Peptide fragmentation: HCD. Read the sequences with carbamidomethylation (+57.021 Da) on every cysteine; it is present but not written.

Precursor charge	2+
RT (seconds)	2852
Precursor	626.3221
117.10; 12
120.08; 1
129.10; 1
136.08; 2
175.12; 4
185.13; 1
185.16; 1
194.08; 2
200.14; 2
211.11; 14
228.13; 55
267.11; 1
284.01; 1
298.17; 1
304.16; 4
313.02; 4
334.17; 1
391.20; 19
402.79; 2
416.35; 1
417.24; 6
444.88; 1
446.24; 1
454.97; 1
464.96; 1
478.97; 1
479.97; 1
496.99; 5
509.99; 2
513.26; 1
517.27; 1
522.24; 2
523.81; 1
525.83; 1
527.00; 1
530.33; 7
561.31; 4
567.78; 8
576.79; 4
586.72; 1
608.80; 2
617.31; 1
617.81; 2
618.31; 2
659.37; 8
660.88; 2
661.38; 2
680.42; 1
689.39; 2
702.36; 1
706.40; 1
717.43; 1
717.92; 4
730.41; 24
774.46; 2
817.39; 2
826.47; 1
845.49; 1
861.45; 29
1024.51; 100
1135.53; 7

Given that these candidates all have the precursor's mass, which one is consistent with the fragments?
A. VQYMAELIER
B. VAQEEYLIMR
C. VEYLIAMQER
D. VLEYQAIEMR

VQYMAELIER, labeled A.

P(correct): 99%
Marked peaks: 1024.51 = y(8); 228.13 = b(2); 861.45 = y(7); 730.41 = y(6); 391.20 = b(3); 211.11 = b(2)-NH3; 567.78 = y(9)-H2O++; 659.37 = y(5); 530.33 = y(4); 417.24 = y(3); 304.16 = y(2); 576.79 = y(9)++; 175.12 = y(1); 618.31 = prec-NH3++ isotope; 200.14 = a(2); 617.81 = prec-NH3++; 522.24 = b(4); 817.39 = b(7)-H2O; 136.08 = immonium Y